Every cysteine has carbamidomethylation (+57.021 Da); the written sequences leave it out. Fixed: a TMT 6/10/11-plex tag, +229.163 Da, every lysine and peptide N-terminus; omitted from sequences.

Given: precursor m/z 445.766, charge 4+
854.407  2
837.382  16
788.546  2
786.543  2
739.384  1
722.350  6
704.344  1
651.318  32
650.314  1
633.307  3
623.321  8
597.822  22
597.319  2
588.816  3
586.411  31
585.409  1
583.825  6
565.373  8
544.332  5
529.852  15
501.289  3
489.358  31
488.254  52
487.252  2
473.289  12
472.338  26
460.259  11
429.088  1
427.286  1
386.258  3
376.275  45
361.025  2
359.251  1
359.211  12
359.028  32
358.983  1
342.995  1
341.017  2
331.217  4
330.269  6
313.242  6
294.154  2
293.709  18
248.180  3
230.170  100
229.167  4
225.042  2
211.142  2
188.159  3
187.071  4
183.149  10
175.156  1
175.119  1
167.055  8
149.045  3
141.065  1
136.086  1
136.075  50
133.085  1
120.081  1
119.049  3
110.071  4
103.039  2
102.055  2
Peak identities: 102.055: immonium E | 136.075: immonium Y | 183.149: PL-CO internal | 187.071: AD internal | 211.142: PL internal | 230.170: tag ion | 293.709: y3^2 | 331.217: a1 | 359.211: b1 | 359.251: y1-NH3 | 376.275: y1 | 460.259: a2 | 472.338: y4^2 | 473.289: DK internal | 488.254: b2 | 489.358: y2 | 529.852: y5^2 | 544.332: ADK internal | 565.373: y6^2 | 586.411: y3 | 588.816: b6-H2O^2 | 597.822: b6^2 | 623.321: a3 | 633.307: b3-H2O | 651.318: b3 | 704.344: b4-H2O | 722.350: b4 | 837.382: b5
Candidate: EEYADKPLK, 99%
Elemental formula: C73[13C]12H137N14[15N]3O23; Matched intensity: 81%; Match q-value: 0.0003; Organism: Qipengyuania flava; Residues whose order the peaks leave open: none

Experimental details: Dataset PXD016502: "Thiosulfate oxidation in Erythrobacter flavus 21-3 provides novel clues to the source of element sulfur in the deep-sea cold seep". The origin of the sample is Qipengyuania flava. The study asks how the cold-seep bacterium Erythrobacter flavus 21-3, which lacks the Sox complex, oxidises thiosulfate and makes zero-valent sulfur. TMT proteomics compared cells grown in 2216E medium with or without 40 mM thiosulfate, harvested at 18 h and 36 h, in three biological replicates. Candidate genes were then tested with knockout mutants. The sample: strain: 21-3; genome: CP032228; material: cells; genotype: wild type; medium: 2216E marine broth in artificial seawater. Cleavage enzyme: trypsin. The measurements used Q Exactive Plus as the mass spectrometer and HCD for fragmentation.